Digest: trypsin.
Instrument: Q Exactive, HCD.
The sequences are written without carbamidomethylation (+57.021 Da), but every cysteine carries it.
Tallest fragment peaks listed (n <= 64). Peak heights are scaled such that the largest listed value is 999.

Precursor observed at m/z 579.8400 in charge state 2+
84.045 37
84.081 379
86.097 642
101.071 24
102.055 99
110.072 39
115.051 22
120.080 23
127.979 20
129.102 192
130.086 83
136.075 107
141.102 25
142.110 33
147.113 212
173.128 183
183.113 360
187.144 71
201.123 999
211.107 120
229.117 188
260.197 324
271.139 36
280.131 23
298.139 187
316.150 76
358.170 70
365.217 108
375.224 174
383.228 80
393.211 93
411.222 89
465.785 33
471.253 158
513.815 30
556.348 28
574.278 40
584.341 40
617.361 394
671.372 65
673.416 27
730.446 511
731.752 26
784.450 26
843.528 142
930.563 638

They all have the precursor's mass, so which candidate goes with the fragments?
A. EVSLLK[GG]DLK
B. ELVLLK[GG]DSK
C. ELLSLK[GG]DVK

Candidate A, EVSLLK[GG]DLK. b and y ion matches: 11 for A, 1 for B and 1 for C.

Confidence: confident
What each peak is:
84.045	immonium E-H2O
84.081	immonium K-NH3
86.097	immonium L/I
102.055	a1
129.102	y1-H2O
130.086	y1-NH3
147.113	y1
201.123	a2
211.107	b2-H2O
229.117	b2
260.197	y2
298.139	b3-H2O
316.150	b3
358.170	int. K[GG]D
375.224	y3
411.222	b4-H2O
465.785	y7++
471.253	int. LK[GG]D
556.348	int. SLLK[GG]
584.341	int. LLK[GG]D
617.361	y4
730.446	y5
784.450	b6
843.528	y6
930.563	y7